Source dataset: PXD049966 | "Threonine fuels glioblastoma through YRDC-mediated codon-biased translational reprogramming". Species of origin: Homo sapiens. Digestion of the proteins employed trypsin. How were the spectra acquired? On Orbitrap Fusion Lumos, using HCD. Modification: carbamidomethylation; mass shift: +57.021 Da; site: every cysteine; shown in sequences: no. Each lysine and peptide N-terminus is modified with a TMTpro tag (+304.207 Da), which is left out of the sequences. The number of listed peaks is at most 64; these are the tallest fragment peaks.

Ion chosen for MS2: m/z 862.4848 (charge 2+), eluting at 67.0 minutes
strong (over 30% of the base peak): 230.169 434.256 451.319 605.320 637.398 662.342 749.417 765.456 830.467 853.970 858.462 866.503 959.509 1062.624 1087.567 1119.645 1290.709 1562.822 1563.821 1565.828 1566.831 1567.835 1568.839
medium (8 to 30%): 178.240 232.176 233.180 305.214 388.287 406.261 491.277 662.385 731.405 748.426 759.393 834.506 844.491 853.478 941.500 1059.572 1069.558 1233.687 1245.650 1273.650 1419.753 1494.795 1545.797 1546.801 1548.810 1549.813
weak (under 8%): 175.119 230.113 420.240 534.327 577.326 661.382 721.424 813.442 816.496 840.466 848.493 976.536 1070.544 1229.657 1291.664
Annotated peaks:
451.319: y1 +K
637.398: y2 +W
765.456: y3 +Q
866.503: y4 +T
1062.624: y6 +PV
1119.645: y7 +G
1233.687: y8 +N
1290.709: y9 +G
434.256: b1 +E
491.277: b2 +G
605.320: b3 +N
662.342: b4 +G
759.393: b5 +P
858.462: b6 +V
959.509: b7 +T
1087.567: b8 +Q
1273.650: b9 +W
748.426: y3-NH3
848.493: y4-H2O
941.500: b7-H2O
1069.558: b8-H2O
1070.544: b8-NH3
406.261: a1
577.326: a3
830.467: a6
1059.572: a8
1245.650: a9
853.478: prec-H2O++
853.970: prec-NH3++
230.113: TQ internal
305.214: intact tag
Proposed sequence: EGNGPVTQWK
Confidence: 0.99
Could also be: none
Modified residues: only the fixed ones
Elemental formula: C65[13C]14H124N16[15N]4O22
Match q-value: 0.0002
Precursor neutral mass: 1722.955 Da
Order taken from the database: none